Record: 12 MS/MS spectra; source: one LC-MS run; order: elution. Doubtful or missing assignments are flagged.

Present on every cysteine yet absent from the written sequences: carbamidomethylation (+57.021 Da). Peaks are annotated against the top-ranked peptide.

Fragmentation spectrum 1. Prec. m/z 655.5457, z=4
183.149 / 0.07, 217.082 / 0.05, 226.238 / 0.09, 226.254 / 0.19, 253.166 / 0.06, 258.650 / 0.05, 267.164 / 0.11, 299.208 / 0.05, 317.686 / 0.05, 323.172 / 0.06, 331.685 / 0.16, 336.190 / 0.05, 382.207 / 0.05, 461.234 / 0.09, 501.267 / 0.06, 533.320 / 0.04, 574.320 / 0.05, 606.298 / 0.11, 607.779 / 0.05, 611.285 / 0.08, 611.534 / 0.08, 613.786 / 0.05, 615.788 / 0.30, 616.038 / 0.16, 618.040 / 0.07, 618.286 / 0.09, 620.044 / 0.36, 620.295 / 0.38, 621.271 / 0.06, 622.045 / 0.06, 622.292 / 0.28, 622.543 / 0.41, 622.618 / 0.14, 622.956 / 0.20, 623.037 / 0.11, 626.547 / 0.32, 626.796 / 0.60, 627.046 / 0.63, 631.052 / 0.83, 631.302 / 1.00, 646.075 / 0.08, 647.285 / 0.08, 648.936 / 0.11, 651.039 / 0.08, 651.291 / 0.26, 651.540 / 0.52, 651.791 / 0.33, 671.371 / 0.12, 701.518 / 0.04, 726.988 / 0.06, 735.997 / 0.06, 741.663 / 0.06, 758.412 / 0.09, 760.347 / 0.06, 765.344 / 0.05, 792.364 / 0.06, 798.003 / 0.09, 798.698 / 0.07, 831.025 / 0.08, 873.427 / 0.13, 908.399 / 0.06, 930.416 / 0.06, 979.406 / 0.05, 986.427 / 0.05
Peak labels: [(461.234, "y4"), (574.320, "y5"), (671.371, "y6"), (336.190, "y6++"), (758.412, "y7"), (873.427, "y8"), (501.267, "y9++"), (979.406, "y17++"), (798.003, "y21+++"), (831.025, "y22+++"), (299.208, "b3"), (533.320, "b5"), (267.164, "b5++"), (331.685, "b6++"), (382.207, "b7++"), (618.286, "b11++"), (930.416, "y17-H3PO4++"), (258.650, "b5-NH3++"), (323.172, "b6-NH3++"), (631.052, "precursor-H3PO4++++"), (651.039, "precursor-H2O++++"), (651.291, "precursor-NH3++++"), (631.302, "precursor-H3PO4++++ isotope"), (651.540, "precursor-NH3++++ isotope"), (651.791, "precursor-NH3++++ 2nd isotope")]
Call: KVAPHETEDNNTS(ph)DKDSPIANEK
How sure: likely, 65%
Next best: KVAPHETEDNNT(ph)SDKDSPIANEK [long shot, 30%]

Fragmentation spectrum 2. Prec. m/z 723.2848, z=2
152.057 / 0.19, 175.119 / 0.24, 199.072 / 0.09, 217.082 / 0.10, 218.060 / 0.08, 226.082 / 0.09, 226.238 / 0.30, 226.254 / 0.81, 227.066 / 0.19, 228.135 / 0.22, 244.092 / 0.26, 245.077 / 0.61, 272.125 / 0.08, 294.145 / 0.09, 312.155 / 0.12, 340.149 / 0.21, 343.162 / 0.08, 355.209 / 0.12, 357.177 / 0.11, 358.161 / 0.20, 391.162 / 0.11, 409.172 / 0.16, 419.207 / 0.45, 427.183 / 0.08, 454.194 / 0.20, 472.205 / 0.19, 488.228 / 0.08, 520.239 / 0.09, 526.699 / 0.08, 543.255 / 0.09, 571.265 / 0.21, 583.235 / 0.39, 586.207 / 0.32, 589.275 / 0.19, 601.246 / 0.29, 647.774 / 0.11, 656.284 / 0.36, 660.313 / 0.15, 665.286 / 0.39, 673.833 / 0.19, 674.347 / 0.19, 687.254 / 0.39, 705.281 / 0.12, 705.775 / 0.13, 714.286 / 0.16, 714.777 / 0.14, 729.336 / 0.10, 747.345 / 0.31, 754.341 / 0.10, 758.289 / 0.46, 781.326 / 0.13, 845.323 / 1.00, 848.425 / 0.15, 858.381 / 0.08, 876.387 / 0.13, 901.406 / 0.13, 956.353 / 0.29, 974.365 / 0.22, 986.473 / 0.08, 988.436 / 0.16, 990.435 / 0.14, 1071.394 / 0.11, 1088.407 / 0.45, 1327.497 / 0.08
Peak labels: [(175.119, "y1"), (419.207, "y3"), (586.207, "y4"), (687.254, "y5"), (758.289, "y6"), (845.323, "y7"), (974.365, "y8"), (1088.407, "y9"), (245.077, "b2"), (358.161, "b3"), (472.205, "b4"), (601.246, "b5"), (355.209, "y3-CH4SO"), (488.228, "y4-H3PO4"), (589.275, "y5-H3PO4"), (660.313, "y6-H3PO4"), (747.345, "y7-H3PO4"), (781.326, "y7-CH4SO"), (876.387, "y8-H3PO4"), (956.353, "y8-H2O"), (990.435, "y9-H3PO4"), (227.066, "b2-H2O"), (340.149, "b3-H2O"), (454.194, "b4-H2O"), (583.235, "b5-H2O"), (217.082, "a2"), (714.286, "precursor-H2O++"), (714.777, "precursor-NH3++"), (226.082, "int NE-H2O"), (228.135, "int LN"), (244.092, "int NE"), (343.162, "int DLN"), (357.177, "int LNE")]
Call: EDLNESATS(ph)PM(ox)R
How sure: near certain, 99%
PTMs: phosphorylation on S9 and oxidation on M11
Elemental formula: C53H89N16O27PS
Share of listed intensity explained: 63%

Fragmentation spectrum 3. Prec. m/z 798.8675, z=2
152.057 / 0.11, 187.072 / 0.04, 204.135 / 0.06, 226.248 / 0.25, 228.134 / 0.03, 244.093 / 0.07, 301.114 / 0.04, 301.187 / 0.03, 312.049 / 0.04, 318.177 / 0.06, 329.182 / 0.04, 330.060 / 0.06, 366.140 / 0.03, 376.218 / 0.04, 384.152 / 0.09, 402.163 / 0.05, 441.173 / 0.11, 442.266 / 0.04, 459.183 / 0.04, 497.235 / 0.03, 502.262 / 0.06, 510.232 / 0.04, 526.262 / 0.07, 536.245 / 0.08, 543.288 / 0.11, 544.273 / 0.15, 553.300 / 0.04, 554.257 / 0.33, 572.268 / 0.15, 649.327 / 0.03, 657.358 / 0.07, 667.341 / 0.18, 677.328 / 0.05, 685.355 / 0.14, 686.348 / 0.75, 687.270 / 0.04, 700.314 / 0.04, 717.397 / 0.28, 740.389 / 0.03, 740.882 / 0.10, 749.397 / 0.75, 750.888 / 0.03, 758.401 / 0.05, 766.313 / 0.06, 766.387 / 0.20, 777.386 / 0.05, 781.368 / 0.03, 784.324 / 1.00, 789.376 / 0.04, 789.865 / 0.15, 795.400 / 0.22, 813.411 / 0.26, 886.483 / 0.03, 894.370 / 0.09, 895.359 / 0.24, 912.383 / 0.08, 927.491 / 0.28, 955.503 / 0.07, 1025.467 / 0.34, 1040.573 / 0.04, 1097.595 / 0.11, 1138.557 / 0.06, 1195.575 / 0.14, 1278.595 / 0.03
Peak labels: [(204.135, "y2"), (376.218, "y4"), (687.270, "y7"), (784.324, "y8"), (912.383, "y9"), (1025.467, "y10"), (1138.557, "y11"), (1195.575, "y12"), (677.328, "y14++"), (244.093, "b3"), (301.114, "b4"), (402.163, "b5"), (459.183, "b6"), (572.268, "b7"), (685.355, "b8"), (813.411, "b9"), (502.262, "y6-H3PO4"), (686.348, "y8-H3PO4"), (766.313, "y8-H2O"), (894.370, "y9-H2O"), (895.359, "y9-NH3"), (927.491, "y10-H3PO4"), (1040.573, "y11-H3PO4"), (1097.595, "y12-H3PO4"), (384.152, "b5-H2O"), (441.173, "b6-H2O"), (554.257, "b7-H2O"), (667.341, "b8-H2O"), (795.400, "b9-H2O"), (544.273, "a7"), (657.358, "a8"), (789.865, "precursor-H2O++"), (187.072, "int GE"), (329.182, "int GTGI")]
Call: GGEGTGILQPSGS(ph)TAGK
How sure: very likely, 85%
Next best: GGEGTGILQPS(ph)GSTAGK [long shot, 10%]
PTMs: phosphorylation on S13
Elemental formula: C62H106N19O28P
Share of listed intensity explained: 67%

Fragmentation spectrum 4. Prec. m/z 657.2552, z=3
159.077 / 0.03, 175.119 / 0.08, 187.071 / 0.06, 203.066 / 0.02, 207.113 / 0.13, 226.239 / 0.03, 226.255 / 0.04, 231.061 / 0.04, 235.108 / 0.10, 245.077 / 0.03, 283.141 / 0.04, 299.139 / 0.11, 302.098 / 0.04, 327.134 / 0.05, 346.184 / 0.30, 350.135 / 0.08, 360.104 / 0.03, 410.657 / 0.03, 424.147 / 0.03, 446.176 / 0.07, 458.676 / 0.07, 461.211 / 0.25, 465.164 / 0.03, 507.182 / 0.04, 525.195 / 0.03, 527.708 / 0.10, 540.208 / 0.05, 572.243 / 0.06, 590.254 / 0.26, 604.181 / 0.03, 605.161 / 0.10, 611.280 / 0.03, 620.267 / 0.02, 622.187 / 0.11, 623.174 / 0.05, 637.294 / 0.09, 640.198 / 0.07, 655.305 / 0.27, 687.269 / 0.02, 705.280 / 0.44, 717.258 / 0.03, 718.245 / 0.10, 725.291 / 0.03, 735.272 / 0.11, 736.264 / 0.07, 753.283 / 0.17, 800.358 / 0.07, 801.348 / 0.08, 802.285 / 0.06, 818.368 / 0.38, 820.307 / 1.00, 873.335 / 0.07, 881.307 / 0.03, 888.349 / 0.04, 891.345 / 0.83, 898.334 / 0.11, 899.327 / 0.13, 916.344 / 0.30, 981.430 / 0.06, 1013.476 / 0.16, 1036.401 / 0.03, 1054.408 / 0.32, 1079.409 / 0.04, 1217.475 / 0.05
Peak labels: [(175.119, "y1"), (346.184, "y3"), (461.211, "y4"), (590.254, "y5"), (705.280, "y6"), (820.307, "y7"), (410.657, "y7++"), (891.345, "y8"), (446.176, "y8++"), (1054.408, "y9"), (527.708, "y9++"), (1217.475, "y10"), (640.198, "b5"), (753.283, "b6"), (916.344, "b7"), (1079.409, "b8"), (572.243, "y5-H2O"), (687.269, "y6-H2O"), (873.335, "y8-H2O"), (1036.401, "y9-H2O"), (622.187, "b5-H2O"), (623.174, "b5-NH3"), (655.305, "b6-H3PO4"), (735.272, "b6-H2O"), (818.368, "b7-H3PO4"), (898.334, "b7-H2O"), (899.327, "b7-NH3"), (981.430, "b8-H3PO4"), (725.291, "a6"), (888.349, "a7"), (159.077, "int AD-CO"), (187.071, "int AD"), (203.066, "int DD-CO"), (207.113, "int YA-CO"), (231.061, "int DD"), (235.108, "int YA"), (245.077, "int DE"), (299.139, "int YY-CO"), (302.098, "int ADD"), (327.134, "int YY"), (350.135, "int YAD"), (360.104, "int DDE"), (465.164, "int YADD")]
Call: QNS(ph)ETLYYADDEDGNR
How sure: very likely, 95%
PTMs: phosphorylation on S3
Elemental formula: C77H113N22O37P
Share of listed intensity explained: 85%

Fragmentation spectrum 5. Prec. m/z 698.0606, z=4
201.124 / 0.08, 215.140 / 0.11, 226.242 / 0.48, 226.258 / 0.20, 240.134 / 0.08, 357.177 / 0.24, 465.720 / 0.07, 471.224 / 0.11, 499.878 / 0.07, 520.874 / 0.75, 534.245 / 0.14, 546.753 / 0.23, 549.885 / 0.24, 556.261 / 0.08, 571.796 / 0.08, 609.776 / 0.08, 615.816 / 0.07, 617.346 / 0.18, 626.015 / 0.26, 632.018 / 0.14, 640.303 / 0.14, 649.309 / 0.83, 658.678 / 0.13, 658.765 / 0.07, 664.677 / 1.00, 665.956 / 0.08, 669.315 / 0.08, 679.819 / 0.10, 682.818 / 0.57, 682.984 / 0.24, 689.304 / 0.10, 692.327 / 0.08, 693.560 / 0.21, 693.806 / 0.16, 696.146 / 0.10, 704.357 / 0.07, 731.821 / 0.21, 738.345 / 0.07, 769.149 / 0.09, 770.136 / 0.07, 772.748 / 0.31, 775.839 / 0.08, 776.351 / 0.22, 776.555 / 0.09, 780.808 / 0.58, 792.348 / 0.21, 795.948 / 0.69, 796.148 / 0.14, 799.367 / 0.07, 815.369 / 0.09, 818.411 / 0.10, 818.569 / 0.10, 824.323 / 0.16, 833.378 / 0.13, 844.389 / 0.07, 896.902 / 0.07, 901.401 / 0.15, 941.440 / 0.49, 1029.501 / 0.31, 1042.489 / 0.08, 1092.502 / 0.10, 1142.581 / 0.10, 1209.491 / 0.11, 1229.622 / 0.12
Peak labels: [(1092.502, "y10"), (546.753, "y10++"), (658.765, "y12++"), (780.808, "y14++"), (520.874, "y14+++"), (824.323, "y15++"), (549.885, "y15+++"), (833.378, "b8"), (465.720, "b9++"), (1029.501, "b10"), (1142.581, "b11"), (571.796, "b11++"), (1229.622, "b12"), (609.776, "y12-H3PO4++"), (731.821, "y14-H3PO4++"), (815.369, "b8-H2O"), (693.560, "precursor-H2O++++"), (693.806, "precursor-NH3++++"), (556.261, "int PPHSH")]
Call: TATSFHSTPVLSPM(ox)GS(ph)PPHSHSSMGR
How sure: very likely, 90%
PTMs: oxidation on M14 and phosphorylation on S16
Elemental formula: C114H178N35O41PS2
Share of listed intensity explained: 30%

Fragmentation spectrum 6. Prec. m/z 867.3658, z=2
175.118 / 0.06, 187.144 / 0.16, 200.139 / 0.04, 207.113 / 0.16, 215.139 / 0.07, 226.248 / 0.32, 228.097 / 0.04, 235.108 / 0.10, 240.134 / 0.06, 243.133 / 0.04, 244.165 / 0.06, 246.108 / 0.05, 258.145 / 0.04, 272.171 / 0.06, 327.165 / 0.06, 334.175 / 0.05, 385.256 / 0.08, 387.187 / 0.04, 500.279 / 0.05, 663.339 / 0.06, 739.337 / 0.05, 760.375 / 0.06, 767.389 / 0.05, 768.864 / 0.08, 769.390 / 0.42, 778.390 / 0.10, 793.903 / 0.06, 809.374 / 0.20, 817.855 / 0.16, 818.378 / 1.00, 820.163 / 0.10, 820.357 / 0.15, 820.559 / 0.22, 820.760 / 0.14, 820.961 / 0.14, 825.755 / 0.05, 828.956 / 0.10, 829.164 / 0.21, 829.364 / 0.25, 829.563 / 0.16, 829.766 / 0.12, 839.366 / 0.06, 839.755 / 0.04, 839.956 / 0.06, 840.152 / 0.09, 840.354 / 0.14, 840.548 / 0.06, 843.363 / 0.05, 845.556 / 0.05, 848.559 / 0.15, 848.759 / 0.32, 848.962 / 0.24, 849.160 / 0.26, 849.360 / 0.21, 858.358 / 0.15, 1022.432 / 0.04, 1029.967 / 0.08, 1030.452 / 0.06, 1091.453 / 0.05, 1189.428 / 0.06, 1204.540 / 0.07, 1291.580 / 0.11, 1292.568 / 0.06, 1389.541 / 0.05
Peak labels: [(175.118, "y1"), (663.339, "y6"), (1022.432, "y9"), (1189.428, "y10"), (1389.541, "y12"), (246.108, "b3"), (1091.453, "y10-H3PO4"), (1204.540, "y11-H3PO4"), (1291.580, "y12-H3PO4"), (739.337, "y14-H3PO4++"), (228.097, "b3-H2O"), (327.165, "b4-H2O"), (818.378, "precursor-H3PO4++"), (858.358, "precursor-H2O++")]
Call: TGSVSLS(ph)DEDSSNLSR
How sure: near certain, 99%
PTMs: phosphorylation on S7
Elemental formula: C64H109N20O34P
Share of listed intensity explained: 24%

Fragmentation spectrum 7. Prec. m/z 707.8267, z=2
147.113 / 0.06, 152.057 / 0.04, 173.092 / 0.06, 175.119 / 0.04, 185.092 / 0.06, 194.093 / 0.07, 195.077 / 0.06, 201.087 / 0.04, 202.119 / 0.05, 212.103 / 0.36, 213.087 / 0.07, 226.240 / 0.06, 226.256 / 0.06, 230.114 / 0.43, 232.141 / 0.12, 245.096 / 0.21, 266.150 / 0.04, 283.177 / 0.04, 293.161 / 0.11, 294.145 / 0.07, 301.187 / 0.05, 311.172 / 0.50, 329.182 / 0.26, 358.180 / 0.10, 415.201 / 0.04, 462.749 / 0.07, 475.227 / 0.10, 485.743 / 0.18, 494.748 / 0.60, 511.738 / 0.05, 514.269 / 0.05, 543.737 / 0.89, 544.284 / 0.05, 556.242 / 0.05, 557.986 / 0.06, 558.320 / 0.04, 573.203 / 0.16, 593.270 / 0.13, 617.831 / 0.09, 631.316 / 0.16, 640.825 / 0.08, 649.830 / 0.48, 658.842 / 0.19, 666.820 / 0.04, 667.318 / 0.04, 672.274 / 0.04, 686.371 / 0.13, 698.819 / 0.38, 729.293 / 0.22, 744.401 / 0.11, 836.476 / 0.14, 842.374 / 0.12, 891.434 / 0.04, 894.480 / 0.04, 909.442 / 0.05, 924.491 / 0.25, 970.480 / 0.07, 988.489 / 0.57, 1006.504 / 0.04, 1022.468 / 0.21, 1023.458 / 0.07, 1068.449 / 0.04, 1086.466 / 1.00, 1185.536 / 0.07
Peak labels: [(175.119, "y1"), (232.141, "y2"), (573.203, "y5"), (672.274, "y6"), (729.293, "y7"), (842.374, "y8"), (1086.466, "y10"), (543.737, "y10++"), (1185.536, "y11"), (593.270, "y11++"), (230.114, "b2"), (329.182, "b3"), (475.227, "y5-H3PO4"), (631.316, "y7-H3PO4"), (744.401, "y8-H3PO4"), (891.434, "y9-H3PO4"), (988.489, "y10-H3PO4"), (1022.468, "y10-CH4SO"), (1068.449, "y10-H2O"), (494.748, "y10-H3PO4++"), (511.738, "y10-CH4SO++"), (544.284, "y11-H3PO4++"), (212.103, "b2-H2O"), (213.087, "b2-NH3"), (311.172, "b3-H2O"), (556.242, "b5-NH3"), (202.119, "a2"), (301.187, "a3"), (658.842, "precursor-H3PO4++"), (698.819, "precursor-H2O++"), (245.096, "int PM(ox)"), (358.180, "int PM(ox)L"), (415.201, "int PM(ox)LG"), (514.269, "int PM(ox)LGV")]
Call: QTVPM(ox)LGVSSS(ph)GR
How sure: long shot, 35%
Next best: QTVPM(ox)LGVS(ph)SSGR [long shot, 35%]; QTVPM(ox)LGVSS(ph)SGR [long shot, 25%]

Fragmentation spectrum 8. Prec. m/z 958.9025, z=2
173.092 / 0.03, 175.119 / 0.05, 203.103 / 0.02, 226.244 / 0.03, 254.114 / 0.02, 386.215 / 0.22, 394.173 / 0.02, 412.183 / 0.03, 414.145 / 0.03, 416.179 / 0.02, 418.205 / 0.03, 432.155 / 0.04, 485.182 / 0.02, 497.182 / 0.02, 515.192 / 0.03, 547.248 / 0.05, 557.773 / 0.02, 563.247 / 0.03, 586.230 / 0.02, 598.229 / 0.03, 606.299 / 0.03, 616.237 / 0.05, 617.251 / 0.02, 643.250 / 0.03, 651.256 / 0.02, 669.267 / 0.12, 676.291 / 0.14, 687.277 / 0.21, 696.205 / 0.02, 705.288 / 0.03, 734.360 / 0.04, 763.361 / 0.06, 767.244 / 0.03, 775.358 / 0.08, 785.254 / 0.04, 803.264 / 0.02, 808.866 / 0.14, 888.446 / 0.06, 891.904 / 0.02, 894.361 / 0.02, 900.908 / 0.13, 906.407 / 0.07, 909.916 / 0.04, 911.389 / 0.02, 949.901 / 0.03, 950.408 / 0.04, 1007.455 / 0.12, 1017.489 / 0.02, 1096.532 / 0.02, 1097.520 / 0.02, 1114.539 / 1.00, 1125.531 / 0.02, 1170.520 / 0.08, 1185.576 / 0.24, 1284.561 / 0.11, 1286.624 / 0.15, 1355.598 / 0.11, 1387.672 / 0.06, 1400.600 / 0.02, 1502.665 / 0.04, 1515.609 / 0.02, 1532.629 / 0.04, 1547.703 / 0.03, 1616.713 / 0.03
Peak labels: [(175.119, "y1"), (418.205, "y3"), (547.248, "y4"), (676.291, "y5"), (775.358, "y6"), (888.446, "y7"), (1017.489, "y8"), (1114.539, "y9"), (557.773, "y9++"), (1185.576, "y10"), (1286.624, "y11"), (1387.672, "y12"), (1547.703, "y13"), (203.103, "b2"), (803.264, "b7"), (1096.532, "y9-H2O"), (1097.520, "y9-NH3"), (1616.713, "y14-H3PO4"), (808.866, "y14-H3PO4++"), (432.155, "b4-H3PO4"), (705.288, "b7-H3PO4"), (785.254, "b7-H2O"), (909.916, "precursor-H3PO4++"), (949.901, "precursor-H2O++"), (173.092, "int TA"), (950.408, "precursor-H2O++ isotope")]
Call: TTS(ph)CTTAPELVEENER
How sure: near certain, 98%
PTMs: phosphorylation on S3
Elemental formula: C73H122N21O35PS
Share of listed intensity explained: 56%

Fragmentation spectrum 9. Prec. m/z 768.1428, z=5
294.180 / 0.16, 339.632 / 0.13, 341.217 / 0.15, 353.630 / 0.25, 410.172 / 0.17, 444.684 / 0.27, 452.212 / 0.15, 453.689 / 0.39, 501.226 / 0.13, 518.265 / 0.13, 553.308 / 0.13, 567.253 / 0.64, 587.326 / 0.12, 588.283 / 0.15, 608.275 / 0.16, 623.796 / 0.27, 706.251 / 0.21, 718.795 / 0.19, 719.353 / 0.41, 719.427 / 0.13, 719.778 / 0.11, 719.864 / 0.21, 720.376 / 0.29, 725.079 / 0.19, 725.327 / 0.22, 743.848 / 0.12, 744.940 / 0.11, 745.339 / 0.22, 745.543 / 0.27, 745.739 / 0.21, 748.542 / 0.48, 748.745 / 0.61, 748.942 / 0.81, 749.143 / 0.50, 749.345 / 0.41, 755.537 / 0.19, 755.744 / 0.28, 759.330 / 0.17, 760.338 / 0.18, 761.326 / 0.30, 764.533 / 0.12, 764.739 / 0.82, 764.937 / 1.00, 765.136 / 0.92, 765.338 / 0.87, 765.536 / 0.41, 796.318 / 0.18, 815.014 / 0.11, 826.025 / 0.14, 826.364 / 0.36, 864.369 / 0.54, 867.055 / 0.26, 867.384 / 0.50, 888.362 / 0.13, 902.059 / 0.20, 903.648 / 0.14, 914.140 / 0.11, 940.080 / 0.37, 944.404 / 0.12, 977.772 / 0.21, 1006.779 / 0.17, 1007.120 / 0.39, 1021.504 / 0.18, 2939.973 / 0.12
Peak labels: [(294.180, "y2"), (587.326, "y5"), (588.283, "y10++"), (826.025, "y21+++"), (864.369, "y22+++"), (902.059, "y23+++"), (940.080, "y24+++"), (977.772, "y25+++"), (1006.779, "y26+++"), (706.251, "b6"), (353.630, "b6++"), (410.172, "b7++"), (453.689, "b8++"), (567.253, "b10++"), (623.796, "b11++"), (608.275, "b6-H3PO4"), (888.362, "b8-H2O"), (444.684, "b8-H2O++"), (501.226, "b9-H2O++"), (518.265, "b10-H3PO4++"), (748.542, "precursor-H3PO4^5"), (764.533, "precursor-H2O^5"), (764.739, "precursor-NH3^5"), (341.217, "int INI"), (748.745, "precursor-H3PO4^5 isotope"), (748.942, "precursor-H3PO4^5 2nd isotope"), (749.143, "precursor-H3PO4^5 3rd isotope"), (764.937, "precursor-NH3^5 isotope"), (765.136, "precursor-NH3^5 2nd isotope"), (765.338, "precursor-NH3^5 3rd isotope"), (826.364, "y21+++ isotope"), (1007.120, "y26+++ isotope")]
Call: KGS(ph)TDHLSINIDSESEHLM(ox)NNNETDEDKGHVFK
How sure: toss-up, 60%
Next best: KGST(ph)DHLSINIDSESEHLM(ox)NNNETDEDKGHVFK [long shot, 30%]

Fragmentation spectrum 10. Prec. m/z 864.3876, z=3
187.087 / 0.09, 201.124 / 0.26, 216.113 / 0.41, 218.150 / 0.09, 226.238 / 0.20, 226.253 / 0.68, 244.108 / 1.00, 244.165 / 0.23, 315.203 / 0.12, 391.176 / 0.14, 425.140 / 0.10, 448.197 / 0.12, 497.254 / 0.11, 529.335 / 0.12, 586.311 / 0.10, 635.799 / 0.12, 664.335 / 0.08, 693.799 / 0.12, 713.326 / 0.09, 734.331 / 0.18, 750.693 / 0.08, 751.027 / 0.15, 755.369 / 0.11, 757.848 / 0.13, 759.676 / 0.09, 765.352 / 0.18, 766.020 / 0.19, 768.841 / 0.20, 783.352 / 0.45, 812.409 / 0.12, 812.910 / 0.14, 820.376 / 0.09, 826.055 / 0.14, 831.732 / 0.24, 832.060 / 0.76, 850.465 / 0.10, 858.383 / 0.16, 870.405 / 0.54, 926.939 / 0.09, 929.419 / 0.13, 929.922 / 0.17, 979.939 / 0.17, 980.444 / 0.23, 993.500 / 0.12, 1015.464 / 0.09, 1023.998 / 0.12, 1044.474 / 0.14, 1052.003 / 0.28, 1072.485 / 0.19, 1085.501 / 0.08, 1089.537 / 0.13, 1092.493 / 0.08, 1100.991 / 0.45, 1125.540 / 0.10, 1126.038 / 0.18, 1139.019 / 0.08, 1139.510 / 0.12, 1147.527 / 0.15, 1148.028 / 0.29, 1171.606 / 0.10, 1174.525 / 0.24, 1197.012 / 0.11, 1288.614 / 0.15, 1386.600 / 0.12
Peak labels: [(244.165, "y2"), (315.203, "y3"), (993.500, "y9"), (497.254, "y9++"), (1386.600, "y12"), (693.799, "y12++"), (757.848, "y13++"), (929.419, "y16++"), (979.939, "y17++"), (1015.464, "y18++"), (1072.485, "y20++"), (1100.991, "y21++"), (1174.525, "y22++"), (783.352, "y22+++"), (244.108, "b2"), (391.176, "b3"), (448.197, "b4"), (734.331, "b8"), (1288.614, "y12-H3PO4"), (1052.003, "y21-H3PO4++"), (1125.540, "y22-H3PO4++"), (216.113, "a2"), (831.732, "precursor-H3PO4+++"), (858.383, "precursor-H2O+++"), (929.922, "y16++ isotope"), (980.444, "y17++ isotope"), (1126.038, "y22-H3PO4++ isotope")]
Call: GWFGGGATDEVKPES(ph)PHSVEEAPK
How sure: very likely, 90%
PTMs: phosphorylation on S15
Elemental formula: C111H164N29O41P
Share of listed intensity explained: 49%

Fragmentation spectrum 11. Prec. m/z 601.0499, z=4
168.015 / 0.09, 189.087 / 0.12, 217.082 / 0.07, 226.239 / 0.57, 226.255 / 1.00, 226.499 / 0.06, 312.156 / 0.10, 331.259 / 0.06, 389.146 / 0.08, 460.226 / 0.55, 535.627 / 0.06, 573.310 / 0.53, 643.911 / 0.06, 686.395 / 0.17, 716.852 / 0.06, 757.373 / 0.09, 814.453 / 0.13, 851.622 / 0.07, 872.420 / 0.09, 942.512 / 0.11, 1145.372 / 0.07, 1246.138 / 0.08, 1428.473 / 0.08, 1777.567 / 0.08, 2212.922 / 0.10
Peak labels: [(460.226, "y4"), (573.310, "y5"), (686.395, "y6"), (814.453, "y7"), (942.512, "y8"), (217.082, "b2"), (757.373, "b7"), (312.156, "b3-H2O"), (189.087, "a2"), (389.146, "int CEV")]
Call: DTLGQEINVTCEVQQLLGNNR
How sure: very likely, 90%
PTMs: only the fixed ones
Elemental formula: C98H165N31O37S
Share of listed intensity explained: 43%
Source protein: ATP synthase subunit beta, chloroplastic (atpB, P19366)
Protein's organism: Arabidopsis thaliana

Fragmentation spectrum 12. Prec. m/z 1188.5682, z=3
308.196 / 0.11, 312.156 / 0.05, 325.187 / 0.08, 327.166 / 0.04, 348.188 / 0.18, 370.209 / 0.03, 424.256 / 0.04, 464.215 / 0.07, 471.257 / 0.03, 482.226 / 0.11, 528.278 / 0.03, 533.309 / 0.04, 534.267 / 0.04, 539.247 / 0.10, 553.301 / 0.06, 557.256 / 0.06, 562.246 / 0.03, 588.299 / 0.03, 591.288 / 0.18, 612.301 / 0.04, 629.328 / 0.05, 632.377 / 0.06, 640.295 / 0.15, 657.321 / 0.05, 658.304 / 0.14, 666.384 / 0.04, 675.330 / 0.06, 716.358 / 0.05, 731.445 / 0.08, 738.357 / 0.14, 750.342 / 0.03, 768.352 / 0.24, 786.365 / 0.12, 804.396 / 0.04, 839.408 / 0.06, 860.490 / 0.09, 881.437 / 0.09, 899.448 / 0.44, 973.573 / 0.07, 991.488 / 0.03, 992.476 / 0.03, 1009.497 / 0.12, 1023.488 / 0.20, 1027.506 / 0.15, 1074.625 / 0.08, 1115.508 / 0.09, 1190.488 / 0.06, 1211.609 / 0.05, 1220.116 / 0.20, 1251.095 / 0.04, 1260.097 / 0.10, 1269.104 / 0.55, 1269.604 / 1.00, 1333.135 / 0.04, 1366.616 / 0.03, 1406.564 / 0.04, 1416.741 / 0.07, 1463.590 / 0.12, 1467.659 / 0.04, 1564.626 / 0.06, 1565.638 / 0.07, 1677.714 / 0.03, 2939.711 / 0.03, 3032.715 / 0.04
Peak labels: [(348.188, "y3"), (534.267, "y4"), (591.288, "y5"), (738.357, "y6"), (839.408, "y7"), (1023.488, "y9"), (1190.488, "y10"), (1406.564, "y12"), (1463.590, "y13"), (1564.626, "y14"), (1677.714, "y15"), (1115.508, "y20++"), (1269.104, "y23++"), (1333.135, "y24++"), (312.156, "b3"), (557.256, "b6"), (658.304, "b7"), (786.365, "b8"), (899.448, "b9"), (1027.506, "b10"), (1220.116, "y23-H3PO4++"), (1260.097, "y23-H2O++"), (482.226, "b5-H2O"), (539.247, "b6-H2O"), (640.295, "b7-H2O"), (768.352, "b8-H2O"), (881.437, "b9-H2O"), (1009.497, "b10-H2O"), (308.196, "int PPI"), (325.187, "int PQV"), (370.209, "int QLQ"), (424.256, "int PQVV"), (471.257, "int TQLQ"), (533.309, "int PPIPQ"), (553.301, "int PQVVE"), (632.377, "int PPIPQV"), (666.384, "int PQVVEL"), (1269.604, "y23++ isotope"), (1565.638, "y14 isotope")]
Call: (pyro)-QLSSTGTQLQPPIPQVVELTGSES(ph)PSTFGWNSK
How sure: near certain, 98%
PTMs: cyclisation to pyroglutamate on the N-terminus and phosphorylation on S24
Elemental formula: C154H240N39O56P
Share of listed intensity explained: 82%

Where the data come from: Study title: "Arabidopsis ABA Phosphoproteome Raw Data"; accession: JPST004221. In terms of species, the sample is from Arabidopsis thaliana. Conditions of this sample: strain: Col-0; genotype: wild type; material: shoot; treatment: abscisic acid (ABA); dose: 50 µM; time: 90 min; extract: phosphopeptide enrichment (HAMMOC). The protease here was trypsin. The measurements used Q Exactive as the mass spectrometer and HCD for fragmentation.